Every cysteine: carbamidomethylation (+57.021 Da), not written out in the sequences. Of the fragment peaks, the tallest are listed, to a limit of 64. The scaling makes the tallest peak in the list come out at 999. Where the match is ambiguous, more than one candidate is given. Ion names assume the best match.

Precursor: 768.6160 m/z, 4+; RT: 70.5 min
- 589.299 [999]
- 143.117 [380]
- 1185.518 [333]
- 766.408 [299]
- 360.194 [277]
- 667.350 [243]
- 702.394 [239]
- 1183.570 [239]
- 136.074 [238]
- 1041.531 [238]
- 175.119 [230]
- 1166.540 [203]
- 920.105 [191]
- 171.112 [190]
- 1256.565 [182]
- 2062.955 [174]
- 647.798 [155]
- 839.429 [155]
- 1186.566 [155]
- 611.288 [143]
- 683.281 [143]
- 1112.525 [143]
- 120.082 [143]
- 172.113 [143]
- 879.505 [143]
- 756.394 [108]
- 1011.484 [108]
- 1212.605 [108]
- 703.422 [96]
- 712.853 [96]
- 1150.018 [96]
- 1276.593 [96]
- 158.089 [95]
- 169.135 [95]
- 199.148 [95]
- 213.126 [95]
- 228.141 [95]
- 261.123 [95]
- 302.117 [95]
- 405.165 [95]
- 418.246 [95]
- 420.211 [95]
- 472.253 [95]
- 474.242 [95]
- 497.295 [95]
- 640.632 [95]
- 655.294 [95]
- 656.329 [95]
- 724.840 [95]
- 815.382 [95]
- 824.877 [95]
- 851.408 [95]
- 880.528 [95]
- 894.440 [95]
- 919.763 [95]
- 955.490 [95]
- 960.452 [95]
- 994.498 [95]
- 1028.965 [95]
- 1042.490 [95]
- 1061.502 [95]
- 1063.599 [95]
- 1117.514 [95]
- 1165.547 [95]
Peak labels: 175.119 y1 +R, 589.299 y6, 702.394 y7 +I, 839.429 y8 +H, 1112.525 y11 +ASD, 1183.570 y12 +A, 656.329 y13^2 +Q, 712.853 y14^2 +I, 756.394 y15^2 +S, 894.440 y17^2 +YL, 1150.018 y22^2, 919.763 y26^3, 171.112 b2 +AV, 1185.518 b12, 158.089 y1-NH3, 1165.547 y12-H2O, 1166.540 y12-NH3, 647.798 y13-NH3^2, 1276.593 b25-H2O^2, 143.117 a2, 261.123 int PY, 136.074 imm. Y, 920.105 y26^3+i
Proposed sequence: AVGSPYVVESTGVYLSIQAASDHISAGAQR + a calcium ion in place of two protons (+37.947 Da) (site open), 0.40 / something unlisted, 0.60
Neutral mass: 3070.435 Da

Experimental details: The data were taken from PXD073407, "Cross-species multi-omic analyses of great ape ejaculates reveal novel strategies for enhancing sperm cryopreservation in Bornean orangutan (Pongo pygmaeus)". Species listed for the study: Pan troglodytes and Pongo pygmaeus. Sample details: material: sperm cells. Cleaved with trypsin. Data were collected on Orbitrap Fusion.